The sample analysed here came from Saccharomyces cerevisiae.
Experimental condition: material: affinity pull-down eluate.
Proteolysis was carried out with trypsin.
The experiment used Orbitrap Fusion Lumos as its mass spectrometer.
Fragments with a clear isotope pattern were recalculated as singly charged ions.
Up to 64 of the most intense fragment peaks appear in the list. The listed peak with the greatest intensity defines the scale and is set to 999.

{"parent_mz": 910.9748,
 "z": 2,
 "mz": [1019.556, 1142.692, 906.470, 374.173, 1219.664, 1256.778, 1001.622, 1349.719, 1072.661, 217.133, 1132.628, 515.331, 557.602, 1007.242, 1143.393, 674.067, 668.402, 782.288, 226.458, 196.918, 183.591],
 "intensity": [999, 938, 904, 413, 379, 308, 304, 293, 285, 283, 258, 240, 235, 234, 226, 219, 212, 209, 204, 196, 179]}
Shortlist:
* IDPFESLLFEDVLQR - 0.90
Modified residues: none; Elemental formula: C84H129N19O26; Calculated monoisotopic mass: 1819.9356 Da; Precursor mass error: -0.3 ppm; Matched intensity: 42%; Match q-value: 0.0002; Precursor neutral mass: 1819.935 Da
Ions assigned:
374.173: PFE internal
515.331: y4
906.470: y7
1019.556: y8
1132.628: y9
1219.664: y10